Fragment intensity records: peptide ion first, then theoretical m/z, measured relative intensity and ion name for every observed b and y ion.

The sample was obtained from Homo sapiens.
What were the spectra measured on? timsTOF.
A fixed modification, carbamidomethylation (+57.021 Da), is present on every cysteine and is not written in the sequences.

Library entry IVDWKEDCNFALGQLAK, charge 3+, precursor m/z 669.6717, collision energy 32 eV
328.1867 -> 98 b3
331.2340 -> 54 y3
516.3140 -> 66 y5
629.3981 -> 64 y6
700.4352 -> 62 y7
838.8905 -> 82 b14²⁺
897.9276 -> 100 y15²⁺
947.4618 -> 80 y16²⁺
1121.5771 -> 10 y10

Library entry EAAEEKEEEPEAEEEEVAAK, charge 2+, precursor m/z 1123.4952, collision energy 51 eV
388.2554 -> 98 y4
530.2093 -> 69 b5
658.3043 -> 100 b6
787.3469 -> 77 b7
916.3894 -> 48 b8
1045.4320 -> 66 b9
1104.5055 -> 98 y10
1471.6071 -> 14 b13

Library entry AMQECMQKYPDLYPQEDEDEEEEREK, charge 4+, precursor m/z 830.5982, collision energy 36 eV
460.1860 -> 35 b4
596.7518 -> 64 y9²⁺
620.2167 -> 89 b5
690.3417 -> 35 y5
831.3423 -> 100 y13²⁺
878.3806 -> 83 b14²⁺
879.3157 -> 85 b7
912.8740 -> 59 y14²⁺
942.4099 -> 51 b15²⁺
1007.4107 -> 23 b8
1026.9294 -> 65 y16²⁺
1075.4558 -> 90 y17²⁺
1156.9875 -> 52 y18²⁺
1170.4740 -> 33 b9
1192.4965 -> 55 y9

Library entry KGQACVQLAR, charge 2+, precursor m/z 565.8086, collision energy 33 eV
314.1823 -> 78 b3
359.2401 -> 69 y3
385.2194 -> 82 b4
487.2987 -> 100 y4
545.2501 -> 56 b5
586.3671 -> 22 y5
644.3185 -> 9 b6
746.3978 -> 91 y6
772.3770 -> 79 b7
817.4349 -> 12 y7
885.4611 -> 40 b8
945.4935 -> 38 y8
956.4982 -> 46 b9
1002.5150 -> 78 y9